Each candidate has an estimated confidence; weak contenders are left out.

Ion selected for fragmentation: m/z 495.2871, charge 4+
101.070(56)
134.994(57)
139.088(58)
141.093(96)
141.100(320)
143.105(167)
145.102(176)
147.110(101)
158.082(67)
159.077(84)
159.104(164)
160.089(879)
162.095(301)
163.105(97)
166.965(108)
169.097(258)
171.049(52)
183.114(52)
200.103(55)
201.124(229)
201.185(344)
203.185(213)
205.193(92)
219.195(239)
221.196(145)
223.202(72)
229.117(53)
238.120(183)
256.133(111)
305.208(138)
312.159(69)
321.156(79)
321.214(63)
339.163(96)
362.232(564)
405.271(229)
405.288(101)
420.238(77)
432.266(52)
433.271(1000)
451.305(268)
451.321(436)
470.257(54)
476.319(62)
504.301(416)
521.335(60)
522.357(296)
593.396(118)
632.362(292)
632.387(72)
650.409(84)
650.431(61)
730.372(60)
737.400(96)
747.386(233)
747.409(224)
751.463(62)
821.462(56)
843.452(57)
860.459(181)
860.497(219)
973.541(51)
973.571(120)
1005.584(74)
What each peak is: imm Q 101.07; internal GAA 200.10; b1 362.23; a2 405.27; b2 433.27; y1 451.32; a3 476.32; b3 504.30; y2 522.36; y3 593.40; b4 632.36; y4 650.41; y5 751.46; y6-NH3 821.46
Assignment: [+304.2054]-GAAQNIIPASTGAAK[+304.2054], 0.90
Mods: an iTRAQ 8-plex tag on the N-terminus and an iTRAQ 8-plex tag on K15 | Share of listed intensity explained: 34% | Order not shown by the fragments: N5-S10

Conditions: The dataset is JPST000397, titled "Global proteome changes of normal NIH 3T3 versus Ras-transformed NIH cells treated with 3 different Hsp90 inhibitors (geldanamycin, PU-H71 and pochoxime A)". Species: Mus musculus. Conditions of this sample: material: cultured fibroblast cells; time: 24 h treatment; medium: DMEM with 10% fetal bovine serum; mixed in run: normal NIH-3T3 and Ras-transformed NIH-3T3 cells treated with vehicle (DMSO), geldanamycin, PU-H71 or pochoxime A. Proteolysis: trypsin. The experiment used TripleTOF 5600 as its mass spectrometer.